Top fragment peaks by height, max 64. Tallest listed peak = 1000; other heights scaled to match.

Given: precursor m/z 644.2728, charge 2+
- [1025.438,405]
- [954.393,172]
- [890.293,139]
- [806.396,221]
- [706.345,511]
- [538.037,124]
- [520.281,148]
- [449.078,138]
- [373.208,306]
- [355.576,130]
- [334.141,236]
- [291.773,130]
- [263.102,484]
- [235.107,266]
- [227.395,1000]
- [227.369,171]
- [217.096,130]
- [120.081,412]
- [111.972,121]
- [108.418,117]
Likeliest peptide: FDAC(+45.99)VADFPEK
Chance of being right: 99%
Modifications: methylthio (MMTS) blocking on C4
Molecular formula: C57H82N12O18S2
Calculated mass: 1286.5311 Da
Precursor error: -0.1 ppm
Matched intensity: 55%
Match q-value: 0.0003
Source protein: Sorting nexin-17 (SNX17, Q15036)
Location: 274-284
Taxon: Homo sapiens
Stretches of unproven order: F1-D2, C4-V5, A6-D7, P9-K11
Annotation: y3 (373.208) | y4 (520.281) | y6 (706.345) | y8 (954.393) | y9 (1025.438) | b2 (263.102) | b3 (334.141) | a2 (235.107) | immonium F (120.081)

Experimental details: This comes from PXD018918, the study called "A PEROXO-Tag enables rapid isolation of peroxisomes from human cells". The sample comes from Homo sapiens. Experimental condition: strain: HEK293T; material: whole-cell lysate; extract: none (whole-cell digest); pool: Control-PEROXO and HA-PEROXO cells combined, high pH fractionated. The digestion used trypsin. The peptides were measured on Q Exactive HF-X.